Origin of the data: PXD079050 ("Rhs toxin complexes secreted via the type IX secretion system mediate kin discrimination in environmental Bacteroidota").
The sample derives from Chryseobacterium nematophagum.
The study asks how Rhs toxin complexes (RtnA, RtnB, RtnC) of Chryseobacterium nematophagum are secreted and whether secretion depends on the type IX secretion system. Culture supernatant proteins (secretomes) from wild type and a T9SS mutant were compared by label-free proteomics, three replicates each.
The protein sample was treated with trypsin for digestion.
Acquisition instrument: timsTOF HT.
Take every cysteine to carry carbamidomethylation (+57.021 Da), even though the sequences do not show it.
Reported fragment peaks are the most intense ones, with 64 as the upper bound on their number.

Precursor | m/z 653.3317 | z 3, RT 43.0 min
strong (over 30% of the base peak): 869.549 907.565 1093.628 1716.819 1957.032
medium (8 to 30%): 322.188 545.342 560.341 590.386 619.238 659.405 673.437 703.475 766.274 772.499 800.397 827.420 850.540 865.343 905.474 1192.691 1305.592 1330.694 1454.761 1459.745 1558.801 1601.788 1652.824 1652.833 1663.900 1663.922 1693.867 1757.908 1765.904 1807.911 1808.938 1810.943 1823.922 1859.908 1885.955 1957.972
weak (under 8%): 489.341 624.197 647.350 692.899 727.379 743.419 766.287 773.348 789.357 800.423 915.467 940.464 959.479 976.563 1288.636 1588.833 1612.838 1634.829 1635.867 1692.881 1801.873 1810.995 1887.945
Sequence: AGIDM(ox)DM(ox)VGEGFLTTLKK
Assignment confidence: almost certain, 99%
Chemical formula: C84H140N20O29S2
Theoretical neutral mass: 1956.9537 Da
Matched intensity: 35%
Backbone bonds with an ion: 12 of 17
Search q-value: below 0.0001
Order not fixed by the main ion series: A1-G2, G9-E10, T15-K18
Peaks accounted for: y4 at 489.341, y5 at 590.386, b6 at 619.238, y6 at 703.475, b7 at 766.274, y7 at 850.540, b8 at 865.343, y8 at 907.565, y16(2+) at 915.467, y10 at 1093.628, y11 at 1192.691, y13 at 1454.761, y14 at 1601.788, y15-CH4SO at 1652.824, y15 at 1716.819, y16-CH4SO at 1765.904, parent at 1957.972